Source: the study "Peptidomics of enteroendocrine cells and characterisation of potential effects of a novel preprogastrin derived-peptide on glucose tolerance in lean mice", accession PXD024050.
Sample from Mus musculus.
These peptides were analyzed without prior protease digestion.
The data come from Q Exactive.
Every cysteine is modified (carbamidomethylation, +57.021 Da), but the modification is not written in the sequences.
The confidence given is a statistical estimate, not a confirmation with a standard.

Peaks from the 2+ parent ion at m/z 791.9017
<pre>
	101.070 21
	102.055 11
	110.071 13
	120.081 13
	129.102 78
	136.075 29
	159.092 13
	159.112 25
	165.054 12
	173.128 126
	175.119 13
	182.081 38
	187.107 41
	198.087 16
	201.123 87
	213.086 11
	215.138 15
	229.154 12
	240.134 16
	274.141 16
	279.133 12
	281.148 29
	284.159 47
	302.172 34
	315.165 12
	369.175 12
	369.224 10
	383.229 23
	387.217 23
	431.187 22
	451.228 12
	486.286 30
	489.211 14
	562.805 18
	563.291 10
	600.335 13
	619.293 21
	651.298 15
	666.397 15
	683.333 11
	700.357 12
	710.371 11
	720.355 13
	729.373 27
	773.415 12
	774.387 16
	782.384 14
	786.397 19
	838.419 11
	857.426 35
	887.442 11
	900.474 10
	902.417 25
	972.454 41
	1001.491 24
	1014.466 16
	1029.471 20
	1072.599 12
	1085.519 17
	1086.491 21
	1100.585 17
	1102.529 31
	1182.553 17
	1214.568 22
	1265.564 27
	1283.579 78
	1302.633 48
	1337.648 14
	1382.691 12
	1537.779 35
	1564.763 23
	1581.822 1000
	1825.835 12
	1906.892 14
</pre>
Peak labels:
imm Q	101.070
imm E	102.055
imm Y	136.075
a2	173.128
y1	182.081
b2	201.123
y2	281.148
b3-H2O	284.159
b3	302.172
b4-H2O	383.229
y12-NH3++	683.333
y6	710.371
y7	838.419
a10	1072.599
b10	1100.585
y10	1182.553
b12	1302.633
y12	1382.691
Proposed peptide: TVTVNTEQKVSDVY
Estimated probability: 0.99
Other candidates: none found
PTMs: none | Formula: C68H111N17O26 | Calculated monoisotopic mass: 1581.7886 Da | Mass error: +0.1 ppm | Intensity explained: 22% | Bond coverage: 8 of 13 | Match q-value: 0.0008